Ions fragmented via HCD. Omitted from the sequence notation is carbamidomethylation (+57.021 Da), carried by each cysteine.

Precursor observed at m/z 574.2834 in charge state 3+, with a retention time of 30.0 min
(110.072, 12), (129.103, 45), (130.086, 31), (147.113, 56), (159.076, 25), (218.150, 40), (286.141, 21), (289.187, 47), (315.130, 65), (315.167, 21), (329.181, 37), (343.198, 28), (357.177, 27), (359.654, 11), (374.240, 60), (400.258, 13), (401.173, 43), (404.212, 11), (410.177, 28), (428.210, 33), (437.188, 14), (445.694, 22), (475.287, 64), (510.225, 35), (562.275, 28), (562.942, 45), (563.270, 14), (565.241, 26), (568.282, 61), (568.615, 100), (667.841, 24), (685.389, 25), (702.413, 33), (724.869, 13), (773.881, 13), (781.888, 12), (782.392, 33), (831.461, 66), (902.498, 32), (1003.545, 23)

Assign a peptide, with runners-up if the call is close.
GTNNHGHTAEQVTGGIK
Posterior probability: 99%

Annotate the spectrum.
110.072 [immonium H]; 129.103 [y1-H2O]; 130.086 [y1-NH3]; 147.113 [y1]; 159.076 [b2]; 315.167 [int VTGG]; 329.181 [int QVT]; 343.198 [y7-NH3++]; 357.177 [int EQV]; 359.654 [b7++]; 374.240 [y4]; 401.173 [b8-H2O++]; 410.177 [b8++]; 437.188 [b9-NH3++]; 445.694 [b9++]; 475.287 [y5]; 510.225 [b10++]; 565.241 [b11-H2O++]; 568.282 [p-H2O+++]; 568.615 [p-NH3+++]; 667.841 [y13++]; 685.389 [y7-NH3]; 702.413 [y7]; 724.869 [y14++]; 781.888 [y15++]; 831.461 [y8]; 902.498 [y9]; 1003.545 [y10]

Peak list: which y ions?
y1, y4, y5, y7, y8, y9, y10, y13, y14 and y15.